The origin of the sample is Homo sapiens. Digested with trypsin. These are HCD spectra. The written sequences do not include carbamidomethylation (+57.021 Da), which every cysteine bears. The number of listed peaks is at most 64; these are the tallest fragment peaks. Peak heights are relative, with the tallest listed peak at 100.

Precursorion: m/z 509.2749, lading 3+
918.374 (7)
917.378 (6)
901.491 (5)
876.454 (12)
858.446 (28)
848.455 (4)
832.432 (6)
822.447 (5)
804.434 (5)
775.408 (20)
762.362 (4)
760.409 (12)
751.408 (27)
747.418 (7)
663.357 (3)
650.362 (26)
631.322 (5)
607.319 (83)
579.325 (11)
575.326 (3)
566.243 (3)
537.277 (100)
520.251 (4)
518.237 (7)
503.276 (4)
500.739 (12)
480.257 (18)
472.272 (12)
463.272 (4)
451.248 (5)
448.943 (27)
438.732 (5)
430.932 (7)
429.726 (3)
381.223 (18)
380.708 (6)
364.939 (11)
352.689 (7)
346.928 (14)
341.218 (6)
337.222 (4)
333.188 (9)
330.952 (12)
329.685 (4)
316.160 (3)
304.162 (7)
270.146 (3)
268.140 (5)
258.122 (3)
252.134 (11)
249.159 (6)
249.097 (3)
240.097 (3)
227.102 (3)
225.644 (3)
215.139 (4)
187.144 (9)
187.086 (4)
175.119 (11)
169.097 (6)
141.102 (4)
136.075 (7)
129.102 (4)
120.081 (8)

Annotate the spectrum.
imm(F) (120.081) | internal PA-CO (141.102) | internal PA (169.097) | y1 (175.119) | internal TL-CO (187.144) | internal TL (215.139) | internal PE (227.102) | internal PAT-H2O (252.134) | b2 (268.140) | internal PAT (270.146) | b5 2+ (304.162) | y3-NH3 (316.160) | y3 (333.188) | b6 2+ (352.689) | b3 (381.223) | b8-H2O 2+ (429.726) | b8 2+ (438.732) | y9-H2O 2+ (451.248) | y4 (480.257) | precursor-H2O 3+ (503.276) | y5-NH3 (520.251) | y5 (537.277) | a5 (579.325) | b5 (607.319) | y6 (650.362) | a7 (747.418) | y7 (751.408) | b7 (775.408) | y8-H2O (804.434) | y8 (822.447) | b8-H2O (858.446) | b8 (876.454) | y9-H2O (901.491)

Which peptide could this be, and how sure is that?
[Gln->pyro-Glu]-QRLPEPATLGFSAR
Posterior probability: 99%